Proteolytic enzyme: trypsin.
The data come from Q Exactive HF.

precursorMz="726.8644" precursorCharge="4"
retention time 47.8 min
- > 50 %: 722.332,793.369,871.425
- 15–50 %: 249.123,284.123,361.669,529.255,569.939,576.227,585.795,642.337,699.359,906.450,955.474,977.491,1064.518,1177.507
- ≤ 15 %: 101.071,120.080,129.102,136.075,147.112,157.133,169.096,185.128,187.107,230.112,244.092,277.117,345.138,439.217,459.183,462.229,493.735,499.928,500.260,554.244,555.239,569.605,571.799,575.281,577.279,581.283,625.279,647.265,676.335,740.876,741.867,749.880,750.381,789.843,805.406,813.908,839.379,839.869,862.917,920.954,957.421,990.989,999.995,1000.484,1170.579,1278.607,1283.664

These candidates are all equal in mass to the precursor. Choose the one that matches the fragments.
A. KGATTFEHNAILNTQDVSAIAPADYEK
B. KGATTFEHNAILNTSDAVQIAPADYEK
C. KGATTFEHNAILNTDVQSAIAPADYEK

A, peptide KGATTFEHNAILNTQDVSAIAPADYEK. Compare the matched b and y ions: 25 for A, 18 for B and 21 for C.

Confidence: 99%
Marked peaks:
* 147.112 = y1
* 439.217 = y3
* 554.244 = y4
* 625.279 = y5
* 722.332 = y6
* 361.669 = y6²⁺
* 793.369 = y7
* 906.450 = y8
* 977.491 = y9
* 1064.518 = y10
* 1278.607 = y12
* 493.735 = b9²⁺
* 529.255 = b10²⁺
* 1170.579 = b11
* 585.795 = b11²⁺
* 1283.664 = b12
* 642.337 = b12²⁺
* 699.359 = b13²⁺
* 749.880 = b14²⁺
* 500.260 = b14³⁺
* 813.908 = b15²⁺
* 871.425 = b16²⁺
* 581.283 = b16³⁺
* 920.954 = b17²⁺
* 999.995 = b19²⁺
* 129.102 = y1-H2O
* 169.096 = b2-NH3
* 120.080 = b3-H2O²⁺
* 577.279 = b11-NH3²⁺
* 740.876 = b14-H2O²⁺
* 805.406 = b15-NH3²⁺
* 862.917 = b16-NH3²⁺
* 955.474 = b18-H2O²⁺
* 990.989 = b19-H2O²⁺
* 157.133 = int. AI-CO
* 185.128 = int. AI
* 187.107 = int. VS
* 230.112 = int. TQ
* 244.092 = int. QD
* 249.123 = int. TF
* 277.117 = int. FE
* 284.123 = int. PAD
* 345.138 = int. TQD
* 459.183 = int. NTQD
* 576.227 = int. PADYE
* 101.071 = imm. Q
* 136.075 = imm. Y
* 750.381 = b14²⁺ 13C